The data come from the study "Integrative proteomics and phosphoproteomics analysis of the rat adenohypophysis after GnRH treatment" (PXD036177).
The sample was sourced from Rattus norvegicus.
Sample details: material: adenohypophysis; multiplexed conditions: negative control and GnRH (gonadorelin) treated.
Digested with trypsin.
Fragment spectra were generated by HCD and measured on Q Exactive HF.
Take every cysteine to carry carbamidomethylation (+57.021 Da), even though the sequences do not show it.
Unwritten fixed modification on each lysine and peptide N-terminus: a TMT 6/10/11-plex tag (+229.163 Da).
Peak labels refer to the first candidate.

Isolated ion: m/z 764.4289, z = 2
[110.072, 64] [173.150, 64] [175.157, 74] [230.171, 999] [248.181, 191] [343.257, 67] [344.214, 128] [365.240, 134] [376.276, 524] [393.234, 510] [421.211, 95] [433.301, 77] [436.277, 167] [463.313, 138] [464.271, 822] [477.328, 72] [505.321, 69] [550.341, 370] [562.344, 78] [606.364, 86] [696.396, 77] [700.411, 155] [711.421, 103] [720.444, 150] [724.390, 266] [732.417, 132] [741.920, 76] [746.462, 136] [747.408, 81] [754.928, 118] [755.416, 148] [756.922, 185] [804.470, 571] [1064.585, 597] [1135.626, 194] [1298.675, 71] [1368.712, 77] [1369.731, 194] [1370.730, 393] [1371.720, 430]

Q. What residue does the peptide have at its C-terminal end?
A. Lysine (K).

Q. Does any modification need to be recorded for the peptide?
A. No.

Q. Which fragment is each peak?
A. 376.276 = y1 +K, 505.321 = y2 +E, 606.364 = y3 +T, 804.470 = y5 +PT, 1064.585 = y7 +PY, 1135.626 = y8 +A, 393.234 = b1 +Y, 464.271 = b2 +A, 724.390 = b4 +PY, 365.240 = a1, 436.277 = a2, 696.396 = a4, 755.416 = parent-H2O^2, 230.171 = whole tag

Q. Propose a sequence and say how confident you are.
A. YAPYPTTEK, 99%

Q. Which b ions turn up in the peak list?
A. b1, b2 and b4.

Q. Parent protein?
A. Secretogranin-1 (Chgb, O35314), residues 501 to 509.